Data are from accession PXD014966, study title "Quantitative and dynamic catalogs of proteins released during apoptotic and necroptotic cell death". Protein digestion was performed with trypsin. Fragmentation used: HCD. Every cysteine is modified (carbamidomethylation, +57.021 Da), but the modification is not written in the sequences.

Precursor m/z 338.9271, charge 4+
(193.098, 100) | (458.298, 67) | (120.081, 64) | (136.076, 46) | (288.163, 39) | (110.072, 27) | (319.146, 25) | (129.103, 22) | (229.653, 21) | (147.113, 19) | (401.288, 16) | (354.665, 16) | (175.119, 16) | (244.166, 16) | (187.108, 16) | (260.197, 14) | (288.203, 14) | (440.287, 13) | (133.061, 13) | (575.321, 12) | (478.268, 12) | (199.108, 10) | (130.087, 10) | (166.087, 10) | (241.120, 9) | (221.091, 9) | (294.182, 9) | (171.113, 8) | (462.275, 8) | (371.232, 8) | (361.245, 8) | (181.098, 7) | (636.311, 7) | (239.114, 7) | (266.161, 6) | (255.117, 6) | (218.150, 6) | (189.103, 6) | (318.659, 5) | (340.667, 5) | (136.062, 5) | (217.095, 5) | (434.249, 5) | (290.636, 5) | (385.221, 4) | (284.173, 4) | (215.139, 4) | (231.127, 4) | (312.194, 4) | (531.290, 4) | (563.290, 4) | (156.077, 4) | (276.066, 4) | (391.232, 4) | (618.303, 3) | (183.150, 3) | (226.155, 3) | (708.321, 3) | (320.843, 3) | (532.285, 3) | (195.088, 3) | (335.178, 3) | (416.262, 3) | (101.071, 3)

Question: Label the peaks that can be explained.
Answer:
147.113	y1 +K
284.173	y2 +H
385.221	y3 +T
532.285	y4 +F
255.117	b4^2
290.636	b5^2 +A
319.146	b6^2 +G
708.321	b7 +A
354.665	b7^2
129.103	y1-H2O
130.087	y1-NH3
266.161	y2-H2O
110.072	immonium H
120.081	immonium F

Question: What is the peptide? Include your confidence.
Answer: HFSHAGALFTHK
Estimated confidence: high

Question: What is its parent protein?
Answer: Zinc finger Y-chromosomal protein (ZFY, P08048), residues 492 to 503; the same sequence is also encoded elsewhere (other genes: 1).

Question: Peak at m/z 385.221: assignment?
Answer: m/z 385.221 corresponds to y3, i.e. the last 3 residues (THK), charge 1+.

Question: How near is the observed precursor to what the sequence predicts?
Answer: Error in ppm: +0.5 (calculated m/z 338.9269).

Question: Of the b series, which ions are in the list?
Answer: b4, b5, b6 and b7.